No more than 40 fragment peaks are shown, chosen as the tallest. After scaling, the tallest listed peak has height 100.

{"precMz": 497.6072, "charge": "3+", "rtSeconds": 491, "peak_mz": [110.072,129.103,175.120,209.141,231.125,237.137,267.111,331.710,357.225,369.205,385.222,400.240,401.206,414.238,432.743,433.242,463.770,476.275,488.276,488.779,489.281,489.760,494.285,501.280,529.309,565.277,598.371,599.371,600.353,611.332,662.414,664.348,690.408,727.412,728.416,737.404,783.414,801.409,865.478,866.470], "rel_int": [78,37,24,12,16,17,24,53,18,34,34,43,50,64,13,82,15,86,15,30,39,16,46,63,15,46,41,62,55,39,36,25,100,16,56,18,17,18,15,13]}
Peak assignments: 690.41 = b6, 476.28 = b4-H2O, 110.07 = imm. H, 414.24 = b7 2+, 501.28 = y5-CH4SO, 600.35 = y6-CH4SO, 401.21 = y7 2+, 565.28 = y5, 494.29 = b4, 662.41 = a6, 369.21 = y7-CH4SO 2+, 664.35 = y6, 175.12 = y1, 801.41 = y7, 357.23 = b3, 737.40 = y7-CH4SO, 463.77 = b8 2+
Best candidate: SIRHPVHVTM[Oxidation]AAR
Confidence: very strong, 99%
Modified residues: oxidation on M10
Elemental formula: C63H107N23O17S
Intensity explained: 52%
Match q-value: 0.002
Protein: Probable transaldolase (tal, A0A1M6KCQ2)

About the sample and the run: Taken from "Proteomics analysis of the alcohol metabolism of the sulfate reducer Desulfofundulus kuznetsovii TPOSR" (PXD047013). Sample source (organism): Desulfofundulus sp. TPOSR. Conditions of this sample: strain: TPOSR (DSM 110707); genome: GCF_011393055.1; material: cells; treatment: lactate (20 mM) as electron donor; time: mid-exponential phase. Protease used: trypsin. Fragmentation by HCD; spectra measured on Orbitrap Exploris 480.